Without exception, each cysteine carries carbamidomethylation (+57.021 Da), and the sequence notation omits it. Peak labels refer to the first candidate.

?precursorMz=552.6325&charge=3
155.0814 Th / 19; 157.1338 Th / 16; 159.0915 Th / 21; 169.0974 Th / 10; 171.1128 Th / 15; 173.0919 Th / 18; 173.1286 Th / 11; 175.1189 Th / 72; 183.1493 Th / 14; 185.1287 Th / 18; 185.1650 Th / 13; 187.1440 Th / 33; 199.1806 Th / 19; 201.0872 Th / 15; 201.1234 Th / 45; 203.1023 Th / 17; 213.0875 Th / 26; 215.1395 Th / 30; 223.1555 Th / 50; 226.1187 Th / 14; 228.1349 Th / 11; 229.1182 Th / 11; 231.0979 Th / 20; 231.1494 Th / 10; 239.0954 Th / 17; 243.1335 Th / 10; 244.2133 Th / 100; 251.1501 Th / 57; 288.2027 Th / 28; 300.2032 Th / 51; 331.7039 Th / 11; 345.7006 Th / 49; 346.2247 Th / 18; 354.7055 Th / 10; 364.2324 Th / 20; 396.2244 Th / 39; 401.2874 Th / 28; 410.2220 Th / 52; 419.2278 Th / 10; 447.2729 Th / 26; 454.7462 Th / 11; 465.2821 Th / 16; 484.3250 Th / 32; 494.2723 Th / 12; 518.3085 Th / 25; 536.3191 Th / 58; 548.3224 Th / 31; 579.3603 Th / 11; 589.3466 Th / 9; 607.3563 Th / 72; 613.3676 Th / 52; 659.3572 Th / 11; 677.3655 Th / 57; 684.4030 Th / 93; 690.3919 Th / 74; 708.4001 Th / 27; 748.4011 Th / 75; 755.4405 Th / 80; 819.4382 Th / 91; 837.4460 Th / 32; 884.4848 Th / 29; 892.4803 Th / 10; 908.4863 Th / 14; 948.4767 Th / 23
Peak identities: int. TA-H2O 155.0814 | int. TA 173.0919 | y(1) 175.1189 | int. LT-CO 187.1440 | int. EA 201.0872 | int. TE-CO 203.1023 | int. TE-H2O 213.0875 | int. LT 215.1395 | a(2) 223.1555 | int. TE 231.0979 | b(2) 251.1501 | y(2) 288.2027 | b(7)-H2O 2+ 345.7006 | b(3)-H2O 346.2247 | b(7) 2+ 354.7055 | b(3) 364.2324 | y(3) 401.2874 | y(7) 2+ 410.2220 | b(8) 2+ 419.2278 | b(4)-H2O 447.2729 | b(9) 2+ 454.7462 | b(4) 465.2821 | y(4)-CH4SO 484.3250 | b(5)-H2O 518.3085 | b(5) 536.3191 | y(4) 548.3224 | a(6) 579.3603 | b(6)-H2O 589.3466 | b(6) 607.3563 | y(5)-CH4SO 613.3676 | y(5)-H2O 659.3572 | y(5) 677.3655 | y(6)-CH4SO 684.4030 | b(7)-H2O 690.3919 | b(7) 708.4001 | y(6) 748.4011 | y(7)-CH4SO 755.4405 | y(7) 819.4382 | b(8) 837.4460 | y(8)-CH4SO 884.4848 | b(9) 908.4863 | y(8) 948.4767
Possible identities:
1. HILTAATEAAEM[Oxidation]IIR	99%
Modified residues: oxidation on M12; Theoretical neutral mass: 1654.8712 Da; Error: +2.7 ppm; Share of listed intensity explained: 76%; Bonds covered: 13 of 14; Source protein: CCT-beta (EHI_103270, C4LVH2); Organism: Entamoeba histolytica; Measured neutral mass: 1654.876 Da

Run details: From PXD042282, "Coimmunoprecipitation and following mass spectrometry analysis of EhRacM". Source species: Entamoeba histolytica HM-1:IMSS. Sample conditions: strain: HM-1:IMSS; material: trophozoites; genotype: empty vector (pEhEx-HA mock); treatment: DSP crosslinking; medium: BIS medium; extract: anti-HA co-immunoprecipitation eluate. The enzyme used for digestion was trypsin. Instrument of acquisition: Orbitrap Fusion Lumos.